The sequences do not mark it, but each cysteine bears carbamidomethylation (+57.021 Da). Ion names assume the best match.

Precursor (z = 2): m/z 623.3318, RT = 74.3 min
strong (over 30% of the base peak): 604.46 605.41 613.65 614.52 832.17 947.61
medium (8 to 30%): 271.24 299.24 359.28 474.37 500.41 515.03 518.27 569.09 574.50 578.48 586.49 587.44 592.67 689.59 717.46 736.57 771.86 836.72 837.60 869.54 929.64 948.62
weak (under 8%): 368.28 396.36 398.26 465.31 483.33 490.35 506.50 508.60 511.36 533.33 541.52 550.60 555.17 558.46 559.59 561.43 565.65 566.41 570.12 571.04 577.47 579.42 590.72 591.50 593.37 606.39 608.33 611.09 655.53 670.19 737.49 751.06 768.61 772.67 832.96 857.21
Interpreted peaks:
947.61,y8
474.37,y8 2+
299.24,b4
396.36,b5 +P
483.33,b6 +S
655.53,b8 +AT
768.61,b9 +I
869.54,b10 +T
359.28,y2-H2O
515.03,y9-H2O 2+
271.24,a4
368.28,a5
614.52,parent-H2O 2+
948.62,y8 iso1
What it could be:
* AAGVPSATITW(+15.99)R (possible)
Measured neutral mass: 1244.649 Da

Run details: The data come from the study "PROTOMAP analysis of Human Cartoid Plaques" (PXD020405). The specimen is from Homo sapiens. Sample details: material: carotid atherosclerotic plaque tissue; clinical group: carotid atherosclerosis; method: SDS-PAGE in-gel tryptic digest, label-free LC-MS/MS; fraction: gel band 3. Digest: trypsin. Fragmentation mode: CID. Fragment tolerance: 0.5 m/z.